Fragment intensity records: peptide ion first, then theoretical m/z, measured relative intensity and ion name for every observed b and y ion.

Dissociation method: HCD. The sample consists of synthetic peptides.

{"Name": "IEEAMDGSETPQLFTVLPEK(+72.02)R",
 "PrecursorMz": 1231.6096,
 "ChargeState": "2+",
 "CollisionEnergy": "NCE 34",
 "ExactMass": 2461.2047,
 "mz": [175.119, 243.134, 372.177, 375.235, 443.214, 504.278, 601.330, 689.281, 714.414, 746.303, 813.483, 914.531, 1061.599, 1174.683, 1302.742, 1399.794, 1500.842, 1629.885, 1716.917, 1773.938, 1888.965],
 "h": [24.6, 18.1, 14.2, 29.2, 10.5, 3.0, 100.0, 2.8, 52.9, 2.7, 11.0, 34.5, 25.4, 12.2, 4.1, 98.8, 21.0, 11.7, 6.8, 13.9, 8.6],
 "assignment": ["y1", "b2", "b3", "y2", "b4", "y3", "y4", "b6", "y5", "b7", "y6", "y7", "y8", "y9", "y10", "y11", "y12", "y13", "y14", "y15", "y16"]}

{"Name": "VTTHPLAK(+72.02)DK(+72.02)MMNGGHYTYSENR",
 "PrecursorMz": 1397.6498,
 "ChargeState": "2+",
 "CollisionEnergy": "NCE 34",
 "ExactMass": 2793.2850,
 "mz": [175.119, 289.162, 439.230, 505.237, 536.283, 649.367, 668.300, 720.404, 769.348, 920.520, 932.411, 1035.547, 1069.470, 1126.491, 1178.538, 1183.513, 1235.663, 1297.556, 1428.596, 1559.637, 1759.753, 1874.780],
 "h": [44.2, 75.1, 100.0, 61.6, 21.1, 46.7, 37.7, 44.8, 54.8, 26.8, 49.7, 55.0, 25.1, 15.7, 64.4, 67.4, 27.2, 51.4, 48.6, 40.3, 67.4, 35.2],
 "assignment": ["y1", "y2", "b4", "y4", "b5", "b6", "y5", "b7", "y6", "b8", "y7", "b9", "y8", "y9", "y19(2+)", "y10", "b10", "y11", "y12", "y13", "y14", "y15"]}

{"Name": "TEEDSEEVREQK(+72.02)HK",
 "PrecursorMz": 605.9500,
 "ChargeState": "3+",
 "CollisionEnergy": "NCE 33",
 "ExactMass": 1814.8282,
 "mz": [147.113, 231.098, 284.172, 360.140, 484.288, 498.783, 563.304, 627.826, 671.341, 728.855, 793.376, 857.898],
 "h": [11.0, 36.9, 8.9, 3.2, 3.5, 7.5, 8.8, 7.1, 30.1, 33.4, 100.0, 16.8],
 "assignment": ["y1", "b2", "y2", "b3", "y3", "y7(2+)", "y8(2+)", "y9(2+)", "y10(2+)", "y11(2+)", "y12(2+)", "y13(2+)"]}

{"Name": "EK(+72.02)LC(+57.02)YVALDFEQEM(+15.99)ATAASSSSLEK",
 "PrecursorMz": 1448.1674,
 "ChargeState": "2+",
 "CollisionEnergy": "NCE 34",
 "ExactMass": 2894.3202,
 "mz": [276.155, 330.166, 443.250, 563.304, 650.336, 737.368, 808.405, 865.412, 879.442, 936.450, 980.490, 1051.527],
 "h": [22.5, 100.0, 58.3, 33.2, 24.7, 54.8, 92.0, 92.0, 74.8, 74.8, 50.5, 58.4],
 "assignment": ["y2", "b2", "b3", "y5", "y6", "y7", "y8", "b6", "y9", "b7", "y10", "y11"]}

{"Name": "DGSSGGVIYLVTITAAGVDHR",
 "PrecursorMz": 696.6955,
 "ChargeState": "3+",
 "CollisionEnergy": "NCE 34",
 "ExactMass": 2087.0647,
 "mz": [173.056, 175.119, 260.088, 312.178, 363.188, 413.712, 427.205, 470.254, 560.231, 583.295, 654.332, 673.315, 708.386, 725.369, 764.928, 826.417, 836.378, 939.501, 949.463, 1040.548, 1139.617, 1252.701, 1415.764, 1528.848],
 "h": [35.0, 26.9, 19.9, 100.0, 2.5, 5.5, 7.7, 3.0, 4.5, 33.5, 36.3, 6.2, 6.2, 36.2, 4.7, 85.5, 3.2, 32.3, 5.3, 76.2, 49.1, 22.9, 11.9, 3.3],
 "assignment": ["b2", "y1", "b3", "y2", "y7(2+)", "y8(2+)", "y3", "y9(2+)", "b7", "y5", "y6", "b8", "y13(2+)", "y7", "y14(2+)", "y8", "b9", "y9", "b10", "y10", "y11", "y12", "y13", "y14"]}

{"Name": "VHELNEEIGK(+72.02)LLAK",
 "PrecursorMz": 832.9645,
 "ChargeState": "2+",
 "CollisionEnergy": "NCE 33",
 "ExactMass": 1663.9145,
 "mz": [147.113, 218.150, 237.135, 331.234, 366.177, 444.318, 479.261, 593.304, 611.309, 644.434, 667.851, 701.456, 722.347, 783.430, 814.540, 851.389, 943.582, 964.473, 1021.495, 1072.625, 1186.668, 1221.611, 1299.752, 1334.695, 1428.794, 1447.779],
 "h": [17.7, 21.3, 100.0, 16.2, 76.4, 18.3, 11.8, 6.1, 6.5, 4.4, 1.3, 24.6, 7.7, 27.2, 13.4, 11.8, 9.8, 10.5, 9.2, 11.2, 22.3, 14.9, 26.3, 8.5, 38.5, 3.4],
 "assignment": ["y1", "y2", "b2", "y3", "b3", "y4", "b4", "b5", "b10(2+)", "y5", "b11(2+)", "y6", "b6", "y13(2+)", "y7", "b7", "y8", "b8", "b9", "y9", "y10", "b10", "y11", "b11", "y12", "b12"]}

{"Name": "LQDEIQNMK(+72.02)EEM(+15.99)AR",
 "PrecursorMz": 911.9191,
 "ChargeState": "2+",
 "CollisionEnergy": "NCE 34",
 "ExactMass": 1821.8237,
 "mz": [175.119, 242.150, 246.156, 357.177, 393.191, 486.219, 522.234, 651.277, 851.393, 982.433, 1096.476, 1224.535, 1337.619, 1581.688],
 "h": [70.1, 100.0, 16.7, 55.6, 8.5, 49.4, 14.5, 19.7, 34.0, 24.9, 53.5, 78.1, 58.7, 25.4],
 "assignment": ["y1", "b2", "y2", "b3", "y3", "b4", "y4", "y5", "y6", "y7", "y8", "y9", "y10", "y12"]}

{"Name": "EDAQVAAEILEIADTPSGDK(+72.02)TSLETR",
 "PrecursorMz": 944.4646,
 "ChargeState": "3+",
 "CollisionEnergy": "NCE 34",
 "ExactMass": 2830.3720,
 "mz": [175.119, 245.077, 276.167, 303.166, 316.114, 405.209, 444.173, 518.293, 543.241, 605.325, 614.278, 631.815, 682.339, 685.315, 706.373, 814.358, 896.434, 906.489, 927.442, 1021.516, 1040.526, 1078.537, 1165.570, 1262.622, 1282.652, 1363.670, 1478.697, 1549.734],
 "h": [15.4, 7.9, 18.8, 5.9, 5.9, 9.4, 10.4, 3.8, 11.9, 11.7, 8.2, 22.6, 4.7, 7.2, 12.2, 17.6, 3.6, 19.9, 16.5, 4.7, 4.5, 21.2, 23.5, 100.0, 4.9, 19.6, 16.1, 12.3],
 "assignment": ["y1", "b2", "y2", "y5(2+)", "b3", "y3", "b4", "y4", "b5", "y5", "b6", "y11(2+)", "y12(2+)", "b7", "y6", "b8", "y16(2+)", "y7", "b9", "y8", "b10", "y9", "y10", "y11", "b12", "y12", "y13", "y14"]}

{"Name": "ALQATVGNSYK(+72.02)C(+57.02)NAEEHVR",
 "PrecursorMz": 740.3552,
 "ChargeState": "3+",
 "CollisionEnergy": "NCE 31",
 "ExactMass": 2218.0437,
 "mz": [175.119, 185.128, 206.127, 270.648, 274.187, 313.187, 335.169, 370.688, 384.224, 411.246, 427.709, 485.272, 507.725, 540.289, 584.340, 603.312, 607.783, 669.331, 732.830, 740.348, 740.369, 755.405, 818.363, 842.437, 854.411, 953.939, 973.439, 1005.500, 1017.969, 1022.973, 1377.622, 1635.718],
 "h": [66.4, 100.0, 2.3, 0.1, 34.8, 98.2, 1.9, 4.1, 28.1, 59.1, 3.9, 9.2, 0.1, 53.1, 2.3, 0.4, 1.3, 37.9, 2.4, 0.2, 86.4, 1.8, 20.4, 1.2, 50.3, 0.3, 8.2, 1.9, 0.2, 0.1, 0.3, 2.8],
 "assignment": ["y1", "b2", "y3(2+)", "y4(2+)", "y2", "b3", "y5(2+)", "y6(2+)", "b4", "y3", "y7(2+)", "b5", "y8(2+)", "y4", "b6", "b11(2+)", "y9(2+)", "y5", "y11(2+)", "b13(2+)", "y6", "b8", "y13(2+)", "b9", "y7", "y16(2+)", "b17(2+)", "b10", "y17(2+)", "b18(2+)", "y10", "y13"]}

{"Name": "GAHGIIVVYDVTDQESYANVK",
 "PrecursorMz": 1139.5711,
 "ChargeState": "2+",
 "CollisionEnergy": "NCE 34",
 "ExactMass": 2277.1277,
 "mz": [147.113, 266.125, 323.146, 360.224, 431.261, 436.230, 549.314, 594.325, 648.383, 681.357, 747.451, 810.399, 938.458, 1025.542, 1053.485, 1075.542, 1154.532, 1340.684, 1368.628, 1531.691, 1630.760, 1729.828, 1842.912],
 "h": [11.5, 39.5, 100.0, 13.6, 22.9, 89.9, 64.2, 12.0, 40.6, 19.4, 30.9, 8.5, 16.1, 8.2, 7.7, 11.1, 12.0, 9.3, 15.9, 24.3, 27.1, 18.9, 10.9],
 "assignment": ["y1", "b3", "b4", "y3", "y4", "b5", "b6", "y5", "b7", "y6", "b8", "y7", "y8", "b10", "y9", "y19(2+)", "y10", "b13", "y12", "y13", "y14", "y15", "y16"]}

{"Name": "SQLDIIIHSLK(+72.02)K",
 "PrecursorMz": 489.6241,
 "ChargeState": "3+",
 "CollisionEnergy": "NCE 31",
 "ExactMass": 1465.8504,
 "mz": [147.113, 216.098, 274.176, 329.182, 342.706, 347.229, 399.248, 444.209, 455.790, 460.313, 512.332, 547.345, 557.293, 569.845, 626.387, 670.377, 684.404, 797.488, 910.572, 1023.656, 1138.683],
 "h": [73.1, 100.0, 0.6, 2.8, 27.0, 15.8, 11.7, 4.1, 17.0, 8.3, 16.2, 37.0, 3.7, 22.7, 32.5, 0.4, 58.4, 54.9, 17.1, 3.8, 4.8],
 "assignment": ["y1", "b2", "y4(2+)", "b3", "y5(2+)", "y2", "y6(2+)", "b4", "y7(2+)", "y3", "y8(2+)", "y4", "b5", "y9(2+)", "y10(2+)", "b6", "y5", "y6", "y7", "y8", "y9"]}